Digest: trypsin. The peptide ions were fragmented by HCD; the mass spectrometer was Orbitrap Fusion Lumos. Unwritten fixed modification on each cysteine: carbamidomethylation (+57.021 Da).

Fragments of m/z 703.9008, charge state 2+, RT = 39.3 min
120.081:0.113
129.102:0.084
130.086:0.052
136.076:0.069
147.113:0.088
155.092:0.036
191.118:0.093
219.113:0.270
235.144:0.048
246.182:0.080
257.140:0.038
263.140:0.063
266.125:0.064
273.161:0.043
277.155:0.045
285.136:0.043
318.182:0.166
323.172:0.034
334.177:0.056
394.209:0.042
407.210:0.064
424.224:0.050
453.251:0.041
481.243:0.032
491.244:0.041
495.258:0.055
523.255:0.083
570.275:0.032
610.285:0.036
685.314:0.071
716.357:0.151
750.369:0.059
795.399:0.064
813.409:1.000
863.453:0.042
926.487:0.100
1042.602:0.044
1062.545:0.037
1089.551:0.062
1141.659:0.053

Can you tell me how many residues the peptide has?
12 residues long.

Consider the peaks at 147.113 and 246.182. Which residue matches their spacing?
The residue mass of valine (V) is 99.068, which matches the gap of 99.069.

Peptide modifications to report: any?
No reportable modification.

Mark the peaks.
* 147.113 = y1
* 246.182 = y2
* 1042.602 = y9
* 1141.659 = y10
* 266.125 = b2
* 750.369 = b6
* 863.453 = b7
* 1062.545 = b9
* 129.102 = y1-18
* 130.086 = y1-17

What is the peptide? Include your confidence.
HQVWQAIQAVVK
Match confidence: 0.99
Another precursor seems to contribute: FAVYLPPQAESGK (2+, m/z 703.87): b2 219.113, b3 318.182, b4 481.243, y5 491.244, y7 716.357, y8 813.409, y10 1089.551